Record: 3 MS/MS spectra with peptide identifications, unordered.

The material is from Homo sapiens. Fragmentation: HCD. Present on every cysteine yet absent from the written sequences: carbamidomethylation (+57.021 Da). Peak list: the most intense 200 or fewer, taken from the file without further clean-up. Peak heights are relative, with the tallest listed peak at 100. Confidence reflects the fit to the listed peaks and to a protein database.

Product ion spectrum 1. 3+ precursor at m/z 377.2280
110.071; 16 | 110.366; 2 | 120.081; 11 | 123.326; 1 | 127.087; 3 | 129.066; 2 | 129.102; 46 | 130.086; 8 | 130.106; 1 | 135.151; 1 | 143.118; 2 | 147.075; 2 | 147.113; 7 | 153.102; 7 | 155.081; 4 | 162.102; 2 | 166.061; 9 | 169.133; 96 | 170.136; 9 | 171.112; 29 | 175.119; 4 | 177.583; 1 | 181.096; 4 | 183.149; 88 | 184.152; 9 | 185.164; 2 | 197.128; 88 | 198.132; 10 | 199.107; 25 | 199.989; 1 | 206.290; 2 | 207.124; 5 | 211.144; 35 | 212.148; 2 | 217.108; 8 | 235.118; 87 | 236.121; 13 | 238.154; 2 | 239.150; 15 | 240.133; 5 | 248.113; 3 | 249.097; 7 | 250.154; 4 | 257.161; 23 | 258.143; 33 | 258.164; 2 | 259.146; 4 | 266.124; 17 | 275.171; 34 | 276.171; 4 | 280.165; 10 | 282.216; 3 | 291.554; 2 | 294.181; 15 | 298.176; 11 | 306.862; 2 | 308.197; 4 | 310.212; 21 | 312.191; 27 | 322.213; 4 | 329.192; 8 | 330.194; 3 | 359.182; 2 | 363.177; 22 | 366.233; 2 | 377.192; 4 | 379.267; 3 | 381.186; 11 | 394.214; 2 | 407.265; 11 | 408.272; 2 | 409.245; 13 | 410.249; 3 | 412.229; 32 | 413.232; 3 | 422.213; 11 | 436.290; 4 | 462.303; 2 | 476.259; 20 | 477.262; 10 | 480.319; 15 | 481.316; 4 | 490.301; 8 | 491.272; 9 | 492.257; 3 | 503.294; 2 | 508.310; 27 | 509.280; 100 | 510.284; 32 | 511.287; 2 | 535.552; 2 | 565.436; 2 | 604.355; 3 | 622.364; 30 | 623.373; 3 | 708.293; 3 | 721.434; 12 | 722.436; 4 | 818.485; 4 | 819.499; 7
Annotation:
immonium H	110.071
y1-H2O	129.102
y1-NH3	130.086
y1-H2O M+1	130.106
y1	147.113
a2	171.112
b2-H2O	181.096
b2	199.107
y2-H2O	257.161
y2-NH3	258.143
y2-H2O M+1	258.164
y2-NH3 M+1	259.146
y2	275.171
y2 M+1	276.171
b3-H2O	294.181
PLP internal	308.197
LPV internal	310.212
b3	312.191
PHQ internal	363.177
PLPV internal	407.265
PLPV internal M+1	408.272
b4	409.245
b4 M+1	410.249
y3	412.229
y3 M+1	413.232
IPHQ internal	476.259
IPHQ internal M+1	477.262
a5	480.319
b5-H2O	490.301
y4-H2O	491.272
y4-NH3	492.257
b5	508.310
y4	509.280
y4 M+1	510.284
y4 M+2	511.287
y5	622.364
y5 M+1	623.373
y6	721.434
y6 M+1	722.436
y7	818.485
Best match: TPLPVIPHQK (high, 98%)
Theoretical neutral mass: 1128.6655 Da | Mass error: -3.0 ppm | Bonds covered: 8 of 9 | Precursor neutral mass: 1128.662 Da | Order taken from the database: T1-P2

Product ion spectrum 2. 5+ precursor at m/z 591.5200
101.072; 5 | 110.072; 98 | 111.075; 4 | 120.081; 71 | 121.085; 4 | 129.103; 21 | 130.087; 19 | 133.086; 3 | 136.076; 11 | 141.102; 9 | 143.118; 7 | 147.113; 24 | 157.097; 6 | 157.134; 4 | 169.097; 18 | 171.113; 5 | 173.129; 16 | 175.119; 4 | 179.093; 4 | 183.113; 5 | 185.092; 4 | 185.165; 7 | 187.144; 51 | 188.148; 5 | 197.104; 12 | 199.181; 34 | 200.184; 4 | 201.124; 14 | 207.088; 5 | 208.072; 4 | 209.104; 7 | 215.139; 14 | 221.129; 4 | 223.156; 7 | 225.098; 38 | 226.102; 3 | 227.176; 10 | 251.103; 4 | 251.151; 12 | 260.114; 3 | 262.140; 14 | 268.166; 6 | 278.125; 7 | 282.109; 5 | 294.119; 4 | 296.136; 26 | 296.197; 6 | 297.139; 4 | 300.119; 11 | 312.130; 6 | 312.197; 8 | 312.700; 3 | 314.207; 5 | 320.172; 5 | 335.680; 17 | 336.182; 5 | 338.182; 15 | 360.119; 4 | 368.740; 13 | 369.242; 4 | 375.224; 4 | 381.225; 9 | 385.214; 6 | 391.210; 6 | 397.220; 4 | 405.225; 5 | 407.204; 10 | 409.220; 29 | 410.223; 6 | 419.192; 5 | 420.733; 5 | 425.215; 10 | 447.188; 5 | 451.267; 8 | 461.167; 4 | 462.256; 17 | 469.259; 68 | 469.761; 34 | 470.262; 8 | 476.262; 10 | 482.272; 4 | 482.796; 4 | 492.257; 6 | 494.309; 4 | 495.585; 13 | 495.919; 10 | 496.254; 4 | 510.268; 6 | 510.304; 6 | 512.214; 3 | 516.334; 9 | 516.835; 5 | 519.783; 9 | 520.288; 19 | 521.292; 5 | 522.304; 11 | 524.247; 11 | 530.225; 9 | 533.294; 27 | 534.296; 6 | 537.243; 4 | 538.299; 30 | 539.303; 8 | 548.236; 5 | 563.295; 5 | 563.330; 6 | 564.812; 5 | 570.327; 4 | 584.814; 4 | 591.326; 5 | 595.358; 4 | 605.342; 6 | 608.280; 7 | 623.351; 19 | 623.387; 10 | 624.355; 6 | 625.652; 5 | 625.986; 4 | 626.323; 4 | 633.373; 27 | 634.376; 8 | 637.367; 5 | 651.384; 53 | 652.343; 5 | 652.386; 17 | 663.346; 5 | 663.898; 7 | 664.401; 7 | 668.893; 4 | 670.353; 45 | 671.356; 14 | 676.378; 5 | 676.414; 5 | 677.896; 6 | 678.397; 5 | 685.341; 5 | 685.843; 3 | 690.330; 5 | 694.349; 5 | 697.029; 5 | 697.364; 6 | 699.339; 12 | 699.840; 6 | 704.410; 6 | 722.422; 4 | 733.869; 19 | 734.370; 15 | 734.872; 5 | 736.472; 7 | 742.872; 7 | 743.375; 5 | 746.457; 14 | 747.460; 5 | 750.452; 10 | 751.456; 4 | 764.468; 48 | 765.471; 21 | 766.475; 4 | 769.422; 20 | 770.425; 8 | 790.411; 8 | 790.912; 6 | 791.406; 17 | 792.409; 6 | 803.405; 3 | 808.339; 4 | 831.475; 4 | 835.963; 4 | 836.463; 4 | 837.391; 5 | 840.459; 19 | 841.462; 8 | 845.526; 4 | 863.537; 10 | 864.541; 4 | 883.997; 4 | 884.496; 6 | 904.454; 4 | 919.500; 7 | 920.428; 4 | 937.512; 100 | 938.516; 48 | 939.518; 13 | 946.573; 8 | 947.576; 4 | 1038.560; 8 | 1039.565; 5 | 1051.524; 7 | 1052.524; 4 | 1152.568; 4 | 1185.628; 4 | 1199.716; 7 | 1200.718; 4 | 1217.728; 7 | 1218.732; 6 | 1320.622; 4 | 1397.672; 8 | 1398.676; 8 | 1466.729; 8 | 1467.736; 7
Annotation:
immonium H	110.072
immonium H M+1	111.075
immonium F	120.081
immonium F M+1	121.085
y1-H2O	129.103
y1-NH3	130.087
y1	147.113
a2	215.139
y2	262.140
PAV internal	268.166
HAS-H2O internal	278.125
HAS internal	296.136
LVT-H2O internal	296.197
HAS internal M+1	297.139
LVT internal	314.207
y6²⁺	335.680
y6²⁺ M+1	336.182
y3	375.224
y7²⁺	385.214
PAVH internal	405.225
HASL internal	409.220
HASL internal M+1	410.223
y8²⁺	420.733
y4	462.256
y9²⁺	469.259
y9²⁺ M+1	469.761
y9²⁺ M+2	470.262
PAVHA internal	476.262
y10²⁺	519.783
y5	533.294
y5 M+1	534.296
PAVHAS internal	563.295
y6-H2O	652.343
y6	670.353
y6 M+1	671.356
y7	769.422
y7 M+1	770.425
y8	840.459
y8 M+1	841.462
y9-H2O	919.500
y9	937.512
y9 M+1	938.516
y9 M+2	939.518
y10	1038.560
y10 M+1	1039.565
y11	1185.628
Best match: (+42.01)-LSHCLLVTLAAHLPAEFTPAVHASLDK (fairly high, 90%)
Theoretical neutral mass: 2952.5531 Da | Mass error: +3.5 ppm | Bonds covered: 11 of 26 | Precursor neutral mass: 2952.564 Da | Order taken from the database: L1-E16

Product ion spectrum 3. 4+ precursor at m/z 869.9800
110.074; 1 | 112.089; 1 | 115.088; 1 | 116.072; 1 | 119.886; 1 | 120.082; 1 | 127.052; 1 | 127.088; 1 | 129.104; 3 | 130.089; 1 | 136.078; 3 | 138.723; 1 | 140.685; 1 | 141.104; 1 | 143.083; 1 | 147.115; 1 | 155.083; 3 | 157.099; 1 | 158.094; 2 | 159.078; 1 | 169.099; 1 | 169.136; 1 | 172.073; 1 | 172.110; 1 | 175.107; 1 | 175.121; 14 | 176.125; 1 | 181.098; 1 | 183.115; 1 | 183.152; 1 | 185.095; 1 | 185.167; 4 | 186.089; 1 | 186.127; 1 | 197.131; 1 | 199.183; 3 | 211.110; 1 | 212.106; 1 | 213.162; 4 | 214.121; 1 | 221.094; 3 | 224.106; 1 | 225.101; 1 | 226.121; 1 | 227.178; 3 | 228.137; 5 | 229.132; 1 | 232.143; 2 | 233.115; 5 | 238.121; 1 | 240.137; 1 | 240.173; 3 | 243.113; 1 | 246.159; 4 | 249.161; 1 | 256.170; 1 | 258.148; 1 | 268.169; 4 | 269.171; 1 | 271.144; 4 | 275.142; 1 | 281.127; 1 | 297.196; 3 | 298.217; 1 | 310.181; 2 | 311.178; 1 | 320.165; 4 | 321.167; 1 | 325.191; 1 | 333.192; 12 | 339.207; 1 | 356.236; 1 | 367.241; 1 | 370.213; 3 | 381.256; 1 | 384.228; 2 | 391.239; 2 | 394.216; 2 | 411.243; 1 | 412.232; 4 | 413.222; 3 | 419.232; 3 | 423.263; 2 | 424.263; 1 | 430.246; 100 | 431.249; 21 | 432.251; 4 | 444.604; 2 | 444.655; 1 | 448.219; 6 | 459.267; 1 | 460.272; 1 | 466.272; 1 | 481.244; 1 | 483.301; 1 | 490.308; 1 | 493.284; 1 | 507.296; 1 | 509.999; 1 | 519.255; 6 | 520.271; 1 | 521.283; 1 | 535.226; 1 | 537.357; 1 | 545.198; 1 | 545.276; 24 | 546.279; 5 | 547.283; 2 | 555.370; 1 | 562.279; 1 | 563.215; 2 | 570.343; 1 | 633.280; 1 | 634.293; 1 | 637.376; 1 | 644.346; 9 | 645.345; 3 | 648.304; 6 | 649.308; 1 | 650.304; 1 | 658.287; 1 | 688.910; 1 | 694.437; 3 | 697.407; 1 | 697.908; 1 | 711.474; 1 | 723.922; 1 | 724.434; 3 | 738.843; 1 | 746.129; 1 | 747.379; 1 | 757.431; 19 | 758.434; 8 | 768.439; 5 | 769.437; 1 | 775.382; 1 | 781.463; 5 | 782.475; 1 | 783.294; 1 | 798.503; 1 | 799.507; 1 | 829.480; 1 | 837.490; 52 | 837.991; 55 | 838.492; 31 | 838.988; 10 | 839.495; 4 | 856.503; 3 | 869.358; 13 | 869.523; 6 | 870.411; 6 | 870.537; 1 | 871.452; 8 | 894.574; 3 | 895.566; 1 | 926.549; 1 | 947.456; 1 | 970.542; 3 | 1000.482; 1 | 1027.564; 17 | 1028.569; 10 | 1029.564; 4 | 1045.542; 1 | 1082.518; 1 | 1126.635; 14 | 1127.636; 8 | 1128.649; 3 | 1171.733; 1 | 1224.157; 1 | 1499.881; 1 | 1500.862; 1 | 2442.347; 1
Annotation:
immonium R-NH3	112.089
immonium F	120.082
GP-CO internal	127.088
VG-CO internal	129.104
GP internal	155.083
VG internal	157.099
y1-NH3	158.094
SA internal	159.078
GN internal	172.073
y1	175.121
y1 M+1	176.125
PS internal	185.095
IV-CO internal	185.167
NV-CO internal	186.127
GPG internal	212.106
IV internal	213.162
NV internal	214.121
QP internal	226.121
y2-NH3	229.132
y2	246.159
PGI internal	268.169
PGI internal M+1	269.171
VGN internal	271.144
GPGI internal	325.191
y3	333.192
PGIV internal	367.241
y7-H2O²⁺	370.213
IVGN internal	384.228
y4-H2O	412.232
y4-NH3	413.222
PGIVG internal	424.263
y4	430.246
y4 M+1	431.249
y4 M+2	432.251
y5	545.276
y5 M+1	546.279
y5 M+2	547.283
b9-NH3²⁺	570.343
y6	644.346
y6 M+1	645.345
y14²⁺	697.407
y14²⁺ M+1	697.908
y7	757.431
y7 M+1	758.434
y8	856.503
y9	970.542
y10	1027.564
y10 M+1	1028.569
y10 M+2	1029.564
y11	1126.635
y11 M+1	1127.636
y11 M+2	1128.649
Best match: (+42.01)-LFLQSLRQKQPERLCSGPGIVGNVLVDPSAR (fairly high, 90%)
Theoretical neutral mass: 3475.8722 Da | Mass error: +5.4 ppm | Bonds covered: 12 of 30 | Precursor neutral mass: 3475.891 Da | Order taken from the database: L1-G17, P18-I20